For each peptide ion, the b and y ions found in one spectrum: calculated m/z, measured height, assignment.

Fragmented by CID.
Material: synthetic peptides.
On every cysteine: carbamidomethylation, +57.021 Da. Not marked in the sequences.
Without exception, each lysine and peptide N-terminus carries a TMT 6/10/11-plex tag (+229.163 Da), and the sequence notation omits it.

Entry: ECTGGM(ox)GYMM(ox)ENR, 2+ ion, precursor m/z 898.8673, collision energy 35
289.162	33	y2
359.213	33	b1
859.344	100	y6
881.369	67	b6

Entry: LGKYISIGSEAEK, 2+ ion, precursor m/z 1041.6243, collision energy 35
343.254	11	b1
376.276	100	y1
400.276	3	b2
425.229	3	y6^2+
505.318	17	y2
525.287	3	y8^2+
560.860	17	b6^2+
576.355	46	y3
617.402	9	b7^2+
645.913	9	b8^2+
705.398	14	y4
753.950	20	b10^2+
757.534	49	b3
789.469	11	b11^2+
792.430	17	y5
841.990	14	y11^2+
849.452	91	y6
853.990	29	b12^2+
870.501	51	y12^2+
920.597	86	b4
962.536	66	y7
1049.568	29	y8
1120.713	34	b6
1162.652	37	y9
1233.797	31	b7
1290.819	17	b8
1325.715	43	y10
1377.851	9	b9
1506.893	23	b10
1577.930	17	b11
1682.973	6	y11
1706.973	40	b12
1739.994	17	y12

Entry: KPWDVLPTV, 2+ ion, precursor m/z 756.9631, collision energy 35
316.187	13	y3
429.271	2	y4
493.297	32	b4^2+
542.831	26	b5^2+
587.428	11	b1
599.373	100	b6^2+
647.900	7	b7^2+
684.481	2	b2
698.424	14	b8^2+
870.560	1	b3
926.498	4	y8
985.587	5	b4
1084.656	9	b5
1197.740	49	b6

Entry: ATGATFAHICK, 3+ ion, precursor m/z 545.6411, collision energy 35
301.207	3	b1
325.199	3	y3^2+
376.276	19	y1
393.728	25	y4^2+
402.255	2	b2
429.247	7	y5^2+
459.276	2	b3
493.766	84	b8^2+
502.781	5	y6^2+
530.314	15	b4
536.306	100	y2
550.309	6	b9^2+
553.305	1	y7^2+
588.823	1	y8^2+
617.334	3	y9^2+
630.324	11	b10^2+
631.361	15	b5
649.390	66	y3
667.858	5	y10^2+
778.430	14	b6
786.449	13	y4
849.467	71	b7
857.486	2	y5
986.526	3	b8

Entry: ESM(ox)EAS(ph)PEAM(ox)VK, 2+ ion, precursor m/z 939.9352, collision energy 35
359.213	7	b1
376.276	19	y1
446.245	3	b2
475.344	10	y2
579.277	1	y8^2+
593.280	3	b3
622.380	10	y3
693.417	23	y4
717.316	1	y10^2+
722.323	14	b4
760.832	2	y11^2+
793.360	14	b5
822.459	4	y5
919.512	100	y6
960.358	1	b6
1086.510	4	y7
1157.547	7	y8
1186.454	13	b8
1257.491	10	b9
1404.526	5	b10
1503.595	8	b11
1520.657	3	y11

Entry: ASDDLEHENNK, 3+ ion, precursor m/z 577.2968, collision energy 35
301.207	5	b1
302.684	2	y3^2+
367.206	2	y4^2+
376.276	26	y1
388.239	5	b2
435.735	85	y5^2+
490.319	40	y2
499.243	100	b7^2+
500.256	14	y6^2+
503.266	31	b3
556.799	59	y7^2+
563.764	100	b8^2+
604.362	87	y3
614.312	30	y8^2+
618.293	75	b4
620.786	25	b9^2+
677.807	11	b10^2+
715.341	10	y10^2+
731.377	25	b5
733.404	72	y4
860.420	89	b6
870.463	9	y5
997.479	8	b7
999.506	1	y6

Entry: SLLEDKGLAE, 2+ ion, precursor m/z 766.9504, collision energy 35
317.202	18	b1
389.203	2	y4
430.286	20	b2
431.248	9	y6^2+
543.370	16	b3
572.853	9	b6^2+
601.363	45	b7^2+
608.853	2	y9^2+
657.905	1	b8^2+
672.413	24	b4
693.424	100	b9^2+
746.461	74	y5
787.440	68	b5
861.488	13	y6
990.531	10	y7
1103.615	7	y8
1216.699	5	y9